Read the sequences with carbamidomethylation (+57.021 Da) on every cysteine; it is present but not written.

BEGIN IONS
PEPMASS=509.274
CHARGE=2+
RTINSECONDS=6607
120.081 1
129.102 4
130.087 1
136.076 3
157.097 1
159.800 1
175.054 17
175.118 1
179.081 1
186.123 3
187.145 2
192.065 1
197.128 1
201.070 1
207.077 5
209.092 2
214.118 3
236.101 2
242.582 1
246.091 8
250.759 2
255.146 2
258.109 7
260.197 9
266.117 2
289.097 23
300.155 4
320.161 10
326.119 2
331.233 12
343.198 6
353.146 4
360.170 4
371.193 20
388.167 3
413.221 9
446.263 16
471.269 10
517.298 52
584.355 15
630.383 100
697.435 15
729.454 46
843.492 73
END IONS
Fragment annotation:
* 260.197 = y2 +LK
* 331.233 = y3 +A
* 446.263 = y4 +D
* 517.298 = y5 +A
* 630.383 = y6 +L
* 729.454 = y7 +V
* 843.492 = y8 +N
* 175.054 = b1 +(+43.01)-M
* 289.097 = b2 +N
* 388.167 = b3 +V
* 129.102 = y1-H2O
* 130.087 = y1-NH3
* 360.170 = a3
* 186.123 = NV-CO internal
* 214.118 = NV internal
* 258.109 = ADA internal
* 300.155 = LAD internal
* 371.193 = LADA internal
Proposed sequence: (+43.01)-MNVLADALK, highly likely
Modified residues: carbamylation on the N-terminus
Share of listed intensity explained: 78%
Cleavages seen: 7 of 8
Observed mass: 1016.533 Da
Order not fixed by the main ion series: L8-K9

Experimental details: The sample was obtained from Homo sapiens. The sample: clinical group: ovarian cancer metastasis; extract: ECM enrichment, urea solubilization, trypsin digest. Digested with trypsin. Recorded on Q Exactive.